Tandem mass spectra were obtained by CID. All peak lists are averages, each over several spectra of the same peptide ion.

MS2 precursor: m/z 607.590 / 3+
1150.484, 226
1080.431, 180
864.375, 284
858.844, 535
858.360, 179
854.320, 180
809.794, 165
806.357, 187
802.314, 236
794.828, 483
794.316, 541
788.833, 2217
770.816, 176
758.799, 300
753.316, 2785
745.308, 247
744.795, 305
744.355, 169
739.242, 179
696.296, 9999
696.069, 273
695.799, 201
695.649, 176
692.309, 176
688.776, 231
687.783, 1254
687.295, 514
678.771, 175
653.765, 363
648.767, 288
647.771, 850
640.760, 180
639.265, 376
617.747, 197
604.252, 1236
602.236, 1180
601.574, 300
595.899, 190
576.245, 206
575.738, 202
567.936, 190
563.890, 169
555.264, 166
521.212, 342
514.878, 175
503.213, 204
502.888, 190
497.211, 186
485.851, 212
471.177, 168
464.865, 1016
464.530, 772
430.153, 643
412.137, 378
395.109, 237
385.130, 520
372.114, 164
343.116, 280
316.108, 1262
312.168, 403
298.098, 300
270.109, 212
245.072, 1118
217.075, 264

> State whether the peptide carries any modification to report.
Negative.

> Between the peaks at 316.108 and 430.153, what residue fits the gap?
The match is asparagine (N): gap 114.045, residue mass 114.043.

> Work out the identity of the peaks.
{"y2 +HR": 312.168, "y4 +NE": 555.264, "y5 +H": 692.309, "y6 +N": 806.357, "y10": 1150.484, "y10^2": 575.738, "y11^2 +G": 604.252, "y12^2 +S": 647.771, "y13^2 +P": 696.296, "y14^2 +N": 753.316, "y15^2 +A": 788.833, "b2 +DE": 245.072, "b3 +A": 316.108, "b4 +N": 430.153, "y12-NH3^2": 639.265, "y13-H2O^2": 687.295, "y13-NH3^2": 687.783, "y14-NH3^2": 744.795, "b3-H2O": 298.098, "b4-H2O": 412.137, "a2": 217.075, "prec-H2O^3": 601.574, "y10^2 M+1": 576.245, "y14-NH3^2 M+1": 745.308}

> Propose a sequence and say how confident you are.
DEANPSGSEAGNHNEHR (firm)

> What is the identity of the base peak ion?
The identity of the m/z 696.296 peak is y13^2: the last 13 residues (PSGSEAGNHNEHR), charge 2+.